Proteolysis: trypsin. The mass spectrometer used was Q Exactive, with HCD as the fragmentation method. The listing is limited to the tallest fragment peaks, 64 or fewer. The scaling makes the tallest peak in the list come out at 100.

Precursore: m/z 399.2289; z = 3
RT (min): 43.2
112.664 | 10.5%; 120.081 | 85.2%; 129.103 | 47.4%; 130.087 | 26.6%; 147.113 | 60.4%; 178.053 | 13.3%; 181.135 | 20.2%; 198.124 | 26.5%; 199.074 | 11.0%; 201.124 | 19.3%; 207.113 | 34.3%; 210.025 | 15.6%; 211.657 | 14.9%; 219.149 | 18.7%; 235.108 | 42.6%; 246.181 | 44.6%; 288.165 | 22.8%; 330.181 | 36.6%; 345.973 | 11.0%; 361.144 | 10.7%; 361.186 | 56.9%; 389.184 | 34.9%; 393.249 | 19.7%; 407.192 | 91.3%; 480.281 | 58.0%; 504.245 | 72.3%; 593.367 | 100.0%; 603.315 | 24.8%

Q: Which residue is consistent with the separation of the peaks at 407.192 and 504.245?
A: The distance between the peaks is 97.053, which fits the residue mass of proline (P), 97.053.

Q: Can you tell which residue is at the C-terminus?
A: Residue: lysine (K).

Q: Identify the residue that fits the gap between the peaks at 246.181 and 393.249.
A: Peak-to-peak difference 147.068; matches phenylalanine (F), residue mass 147.068.

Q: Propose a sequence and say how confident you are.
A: KYDPVLSFVK
Assignment confidence: secure, 99%

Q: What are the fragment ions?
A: 593.367 -> y5; 407.192 -> b3; 120.081 -> F immonium; 504.245 -> b4; 147.113 -> y1; 480.281 -> y4; 129.103 -> y1-H2O; 246.181 -> y2; 235.108 -> SF internal; 389.184 -> b3-H2O; 207.113 -> SF-CO internal; 130.087 -> y1-NH3; 603.315 -> b5; 393.249 -> y3; 201.124 -> LS internal

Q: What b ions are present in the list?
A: b3, b4 and b5.

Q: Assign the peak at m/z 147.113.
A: Ion y1 is the peak at m/z 147.113: the last residue (K), charge 1+.

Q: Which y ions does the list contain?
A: y1, y2, y3, y4 and y5.